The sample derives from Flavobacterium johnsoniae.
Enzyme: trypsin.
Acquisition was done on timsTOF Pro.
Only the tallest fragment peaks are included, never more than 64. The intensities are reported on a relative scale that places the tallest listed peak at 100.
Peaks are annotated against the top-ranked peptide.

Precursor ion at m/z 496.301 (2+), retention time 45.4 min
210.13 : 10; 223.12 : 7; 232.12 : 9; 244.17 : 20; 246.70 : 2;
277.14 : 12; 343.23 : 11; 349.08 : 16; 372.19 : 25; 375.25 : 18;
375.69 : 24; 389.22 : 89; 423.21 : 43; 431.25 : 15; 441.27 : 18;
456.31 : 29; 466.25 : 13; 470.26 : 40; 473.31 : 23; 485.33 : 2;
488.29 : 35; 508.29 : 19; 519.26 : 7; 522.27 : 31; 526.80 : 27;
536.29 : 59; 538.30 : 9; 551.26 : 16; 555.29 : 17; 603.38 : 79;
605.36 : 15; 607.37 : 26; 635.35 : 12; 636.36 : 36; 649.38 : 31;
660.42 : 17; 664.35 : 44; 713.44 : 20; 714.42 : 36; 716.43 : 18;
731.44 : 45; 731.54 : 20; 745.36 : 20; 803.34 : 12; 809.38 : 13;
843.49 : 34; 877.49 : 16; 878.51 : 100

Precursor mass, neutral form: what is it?
With 1.00728 as the proton mass, (m/z − 1.00728) × 2 = 990.587 Da.

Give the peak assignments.
878.51 (y7) | 389.22 (b3) | 603.38 (y5) | 536.29 (b4) | 731.44 (y6) | 714.42 (y6-NH3) | 488.29 (int(QFLV)) | 649.38 (b5) | 456.31 (y4) | 372.19 (b3-NH3) | 244.17 (y2) | 431.25 (y7-NH3++) | 343.23 (y3) | 519.26 (b4-NH3)

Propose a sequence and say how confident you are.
{"IFQFLVPK": "firm, 99%"}

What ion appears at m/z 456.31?
m/z 456.31, ion y4, the last 4 residues (LVPK), charge 1+.